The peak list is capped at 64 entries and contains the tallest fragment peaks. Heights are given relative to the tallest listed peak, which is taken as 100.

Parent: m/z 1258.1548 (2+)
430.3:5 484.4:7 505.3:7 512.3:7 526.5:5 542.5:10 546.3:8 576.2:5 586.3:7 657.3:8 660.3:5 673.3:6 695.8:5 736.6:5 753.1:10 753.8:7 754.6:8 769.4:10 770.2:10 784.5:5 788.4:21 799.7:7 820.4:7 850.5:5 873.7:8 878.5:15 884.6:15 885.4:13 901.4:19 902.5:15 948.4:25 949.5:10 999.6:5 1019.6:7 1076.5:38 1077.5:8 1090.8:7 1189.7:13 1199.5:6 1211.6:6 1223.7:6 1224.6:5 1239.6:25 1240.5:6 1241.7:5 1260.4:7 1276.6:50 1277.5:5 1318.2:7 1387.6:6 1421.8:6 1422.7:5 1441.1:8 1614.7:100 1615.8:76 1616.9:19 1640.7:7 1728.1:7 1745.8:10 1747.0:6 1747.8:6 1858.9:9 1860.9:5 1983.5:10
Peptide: GAINWDLMPQISIGAAGWTTLGSR 90%
Monoisotopic mass: 2514.2689 Da
Mass error: +10.4 ppm
Intensity explained: 59%
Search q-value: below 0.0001
Peak annotations:
y16 1614.7
y16 13C 1615.8
y13 1276.6
y11 1076.5
b11 1239.6
y9 948.4
b8 901.4
b8-NH3 884.6
y12 1189.7
y17 1745.8
b5 542.5
y9 13C 949.5
b7-NH3 753.1
y18 1858.9
y11 13C 1077.5
b6 657.3
y10 1019.6
y7 820.4
b11 13C 1240.5
a11 1211.6
b13-H2O 1421.8
y13 13C 1277.5

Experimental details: Sample source (organism): Escherichia coli. Conditions of this sample: material: cells. Digestion: trypsin. Fragmentation by CID; spectra measured on LTQ Orbitrap Elite. Fragment m/z values are accurate only to about 0.5.